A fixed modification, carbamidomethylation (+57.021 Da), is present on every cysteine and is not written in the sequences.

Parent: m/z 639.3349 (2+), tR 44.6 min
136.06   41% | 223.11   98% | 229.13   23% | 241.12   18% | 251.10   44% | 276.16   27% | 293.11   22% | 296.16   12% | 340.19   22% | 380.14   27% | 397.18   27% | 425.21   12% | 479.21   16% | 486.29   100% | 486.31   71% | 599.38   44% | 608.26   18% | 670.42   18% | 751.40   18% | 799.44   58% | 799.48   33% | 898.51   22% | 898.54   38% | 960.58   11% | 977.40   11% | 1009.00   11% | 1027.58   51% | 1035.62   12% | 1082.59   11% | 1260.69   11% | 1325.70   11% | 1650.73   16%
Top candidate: SYEVEAIPLEK
Posterior probability: 99%
Could also be: nothing close
Modified residues: none; Molecular formula: C58H92N12O20; Theoretical neutral mass: 1276.6551 Da; Bonds covered: 7 of 10; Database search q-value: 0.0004; Residues whose order the peaks leave open: S1-Y2, P8-L9, E10-K11
Ion assignments:
m/z 223.11: a2
m/z 251.10: b2
m/z 276.16: y2
m/z 340.19: internal PLE
m/z 380.14: b3
m/z 479.21: b4
m/z 486.29: y4
m/z 599.38: y5
m/z 608.26: b5
m/z 670.42: y6
m/z 799.44: y7
m/z 898.51: y8
m/z 1027.58: y9

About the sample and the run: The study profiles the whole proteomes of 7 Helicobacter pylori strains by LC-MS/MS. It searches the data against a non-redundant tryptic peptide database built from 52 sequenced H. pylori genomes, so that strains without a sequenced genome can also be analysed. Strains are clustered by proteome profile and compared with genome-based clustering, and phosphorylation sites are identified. Digestion enzyme: trypsin.